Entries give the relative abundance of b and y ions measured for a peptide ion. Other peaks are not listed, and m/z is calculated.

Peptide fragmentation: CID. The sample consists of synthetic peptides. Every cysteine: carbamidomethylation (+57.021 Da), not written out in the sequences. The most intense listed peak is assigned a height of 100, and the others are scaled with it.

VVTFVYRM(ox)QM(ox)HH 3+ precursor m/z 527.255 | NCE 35
(156.077; 0.5) (y1),
(199.144; 4.3) (b2),
(293.136; 0.1) (y2),
(300.192; 1.1) (b3),
(358.136; 0.1) (y5 2+),
(436.187; 2.0) (y6 2+),
(440.171; 0.2) (y3),
(447.260; 0.4) (b4),
(506.768; 0.2) (b8 2+),
(517.718; 2.4) (y7 2+),
(546.329; 0.3) (b5),
(567.253; 5.0) (y8 2+),
(568.230; 0.9) (y4),
(570.797; 0.1) (b9 2+),
(640.787; 4.8) (y9 2+),
(644.315; 0.2) (b10 2+),
(691.311; 100.0) (y10 2+),
(709.392; 0.2) (b6),
(712.844; 1.3) (b11 2+),
(715.265; 0.2) (y5),
(740.845; 3.1) (y11 2+),
(865.493; 0.1) (b7),
(871.366; 0.1) (y6),
(1034.429; 0.1) (y7),
(1140.587; 0.1) (b9),
(1287.622; 0.1) (b10)

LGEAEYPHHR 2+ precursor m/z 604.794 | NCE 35
(171.113; 0.2) (b2),
(175.119; 3.2) (y1),
(300.155; 4.6) (b3),
(312.178; 14.1) (y2),
(355.180; 1.8) (y5 2+),
(371.193; 5.4) (b4),
(419.701; 1.0) (y6 2+),
(449.209; 8.3) (b8 2+),
(449.237; 8.3) (y3),
(455.220; 26.5) (y7 2+),
(500.235; 9.5) (b5),
(517.738; 0.7) (b9 2+),
(519.741; 14.7) (y8 2+),
(546.290; 100.0) (y4),
(548.252; 26.0) (y9 2+),
(663.298; 14.1) (b6),
(709.353; 59.6) (y5),
(760.351; 1.5) (b7),
(838.395; 23.9) (y6),
(897.410; 16.9) (b8),
(909.433; 11.1) (y7),
(1034.469; 18.0) (b9),
(1038.475; 1.3) (y8),
(1095.497; 1.2) (y9)

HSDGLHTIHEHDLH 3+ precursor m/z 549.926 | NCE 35
(156.077; 6.1) (y1),
(199.077; 0.5) (b4 2+),
(225.098; 2.8) (b2),
(261.127; 0.3) (y4 2+),
(269.161; 24.9) (y2),
(324.148; 7.1) (b6 2+),
(325.648; 0.2) (y5 2+),
(340.125; 3.2) (b3),
(374.672; 5.8) (b7 2+),
(384.188; 3.4) (y3),
(394.178; 8.1) (y6 2+),
(397.147; 0.5) (b4),
(431.214; 1.7) (b8 2+),
(450.720; 3.9) (y7 2+),
(499.744; 8.7) (b9 2+),
(501.244; 7.7) (y8 2+),
(510.231; 5.2) (b5),
(521.247; 6.8) (y4),
(564.265; 2.4) (b10 2+),
(569.773; 3.4) (y9 2+),
(626.315; 1.3) (y10 2+),
(632.794; 6.0) (b11 2+),
(647.290; 4.8) (b6),
(650.289; 4.1) (y5),
(654.826; 9.4) (y11 2+),
(690.308; 100.0) (b12 2+),
(712.339; 12.6) (y12 2+),
(746.850; 66.9) (b13 2+),
(748.337; 22.8) (b7),
(755.855; 27.0) (y13 2+),
(787.348; 11.0) (y6),
(861.421; 3.8) (b8),
(900.432; 1.9) (y7),
(998.480; 0.7) (b9),
(1001.480; 1.5) (y8),
(1127.523; 1.3) (b10),
(1138.539; 0.1) (y9),
(1251.623; 0.1) (y10),
(1308.644; 0.1) (y11)

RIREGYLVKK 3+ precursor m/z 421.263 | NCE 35
(147.113; 5.8) (y1),
(244.184; 0.2) (y4 2+),
(270.192; 0.2) (b2),
(275.208; 0.8) (y2),
(278.172; 0.6) (b4 2+),
(306.682; 0.4) (b5 2+),
(325.715; 0.2) (y5 2+),
(354.226; 0.3) (y6 2+),
(374.276; 0.9) (y3),
(388.214; 0.5) (b6 2+),
(426.294; 0.3) (b3),
(444.756; 5.3) (b7 2+),
(487.360; 0.4) (y4),
(494.290; 16.2) (b8 2+),
(496.798; 0.2) (y8 2+),
(555.336; 0.2) (b4),
(558.338; 100.0) (b9 2+),
(612.358; 0.1) (b5),
(650.424; 0.2) (y5),
(707.445; 0.2) (y6),
(775.421; 0.1) (b6),
(888.505; 0.1) (b7),
(987.573; 0.2) (b8)

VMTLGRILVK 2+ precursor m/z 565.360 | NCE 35
(231.116; 11.7) (b2),
(246.181; 15.7) (y2),
(329.689; 0.5) (b6 2+),
(332.164; 13.8) (b3),
(343.240; 0.3) (y6 2+),
(359.265; 5.4) (y3),
(386.231; 2.4) (b7 2+),
(399.782; 6.3) (y7 2+),
(442.773; 6.6) (b8 2+),
(445.248; 1.6) (b4),
(450.305; 72.8) (y8 2+),
(472.349; 4.3) (y4),
(492.307; 3.6) (b9 2+),
(502.269; 0.3) (b5),
(515.826; 47.5) (y9 2+),
(628.450; 3.2) (y5),
(658.370; 7.9) (b6),
(685.472; 46.7) (y6),
(771.455; 19.8) (b7),
(798.556; 26.4) (y7),
(884.539; 68.6) (b8),
(899.604; 84.3) (y8),
(983.607; 100.0) (b9),
(1030.644; 3.7) (y9)

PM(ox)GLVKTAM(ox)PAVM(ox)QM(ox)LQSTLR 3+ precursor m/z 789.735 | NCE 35
(245.095; 5.3) (b2),
(288.203; 7.9) (y2),
(302.117; 3.0) (b3),
(359.216; 3.8) (y6 2+),
(372.210; 4.8) (b7 2+),
(389.251; 13.9) (y3),
(415.201; 15.3) (b4),
(476.283; 49.3) (y4),
(481.246; 6.7) (b9 2+),
(496.763; 5.9) (y8 2+),
(514.269; 22.5) (b5),
(565.291; 30.0) (b11 2+),
(570.281; 30.8) (y9 2+),
(604.341; 36.0) (y5),
(614.825; 24.3) (b12 2+),
(619.815; 10.4) (y10 2+),
(642.364; 9.5) (b6),
(688.343; 23.9) (b13 2+),
(703.860; 100.0) (y12 2+),
(717.425; 39.4) (y6),
(743.412; 12.4) (b7),
(752.372; 27.2) (b14 2+),
(777.378; 3.6) (y13 2+),
(812.896; 3.0) (y14 2+),
(814.449; 8.9) (b8),
(825.890; 6.2) (b15 2+),
(863.420; 5.9) (y15 2+),
(864.461; 24.2) (y7),
(882.432; 5.0) (b16 2+),
(927.468; 11.6) (y16 2+),
(961.485; 43.3) (b9),
(977.002; 10.5) (y17 2+),
(989.977; 12.5) (b18 2+),
(992.519; 34.5) (y8),
(1033.544; 7.7) (y18 2+),
(1040.501; 9.5) (b19 2+),
(1058.537; 1.5) (b10),
(1062.055; 67.0) (y19 2+),
(1097.043; 8.7) (b20 2+),
(1129.574; 8.9) (b11),
(1139.555; 47.1) (y9),
(1228.643; 16.2) (b12),
(1238.623; 24.3) (y10),
(1309.660; 2.4) (y11),
(1375.678; 3.2) (b13),
(1406.713; 11.3) (y12),
(1553.748; 0.2) (y13)

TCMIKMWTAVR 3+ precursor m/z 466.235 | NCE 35
(173.116; 1.3) (y3 2+),
(175.119; 5.1) (y1),
(223.640; 0.7) (y4 2+),
(262.086; 19.6) (b2),
(274.187; 5.1) (y2),
(345.224; 9.1) (y3),
(382.200; 6.8) (y6 2+),
(383.176; 12.9) (b6 2+),
(393.126; 8.5) (b3),
(446.247; 38.9) (y7 2+),
(446.272; 38.9) (y4),
(476.216; 3.2) (b7 2+),
(502.789; 14.7) (y8 2+),
(506.210; 6.7) (b4),
(526.740; 2.7) (b8 2+),
(562.258; 2.6) (b9 2+),
(568.309; 100.0) (y9 2+),
(632.352; 7.4) (y5),
(634.305; 7.2) (b5),
(648.325; 17.5) (y10 2+),
(763.392; 4.5) (y6),
(765.346; 2.6) (b6),
(891.487; 0.6) (y7),
(951.425; 0.4) (b7),
(1004.571; 0.5) (y8)